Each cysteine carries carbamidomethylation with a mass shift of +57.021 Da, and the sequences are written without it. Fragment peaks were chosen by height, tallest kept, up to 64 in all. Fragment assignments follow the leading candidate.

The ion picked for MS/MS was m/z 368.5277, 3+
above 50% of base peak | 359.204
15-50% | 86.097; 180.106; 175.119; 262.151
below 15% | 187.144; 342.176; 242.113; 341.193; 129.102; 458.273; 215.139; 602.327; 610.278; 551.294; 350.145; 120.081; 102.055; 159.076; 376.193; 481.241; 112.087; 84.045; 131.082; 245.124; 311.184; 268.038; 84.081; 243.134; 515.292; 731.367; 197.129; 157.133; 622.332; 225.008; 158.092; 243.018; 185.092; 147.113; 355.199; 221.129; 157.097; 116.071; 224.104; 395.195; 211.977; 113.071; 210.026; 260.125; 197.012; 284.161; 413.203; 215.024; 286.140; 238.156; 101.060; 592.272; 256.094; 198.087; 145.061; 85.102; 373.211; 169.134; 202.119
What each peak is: 175.119 (y1), 262.151 (y2), 359.204 (y3), 180.106 (y3++), 458.273 (y4), 515.292 (y5), 602.327 (y6), 731.367 (y7), 159.076 (b2), 260.125 (b3), 373.211 (b4), 158.092 (y1-NH3), 245.124 (y2-NH3), 341.193 (y3-H2O), 342.176 (y3-NH3), 221.129 (y4-NH3++), 242.113 (b3-H2O), 355.199 (b4-H2O), 131.082 (a2), 129.102 (int GV-CO), 145.061 (int SG), 157.097 (int GV), 169.134 (int VP-CO), 185.092 (int PS), 187.144 (int TL-CO), 197.129 (int VP), 215.139 (int TL), 243.134 (int LE), 284.161 (int VPS), 84.045 (imm. E-H2O), 86.097 (imm. L/I), 102.055 (imm. E), 112.087 (imm. R-NH3)
Best candidate: ASTLESGVPSR, 0.99
Mods: none; Molecular formula: C45H78N14O18; Calculated monoisotopic mass: 1102.5619 Da; Precursor error: -0.5 ppm; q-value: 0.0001; Residues the ladder does not order: A1-S2

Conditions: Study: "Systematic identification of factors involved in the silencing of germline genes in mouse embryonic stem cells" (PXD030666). The sample was sourced from Mus musculus. The sample: material: embryonic stem cells; genotype: Usp7 knockout; treatment: anti-USP7 immunoprecipitation; extract: USP7 immunoprecipitate. The sample was digested using trypsin. The experiment used Q Exactive Plus as its mass spectrometer.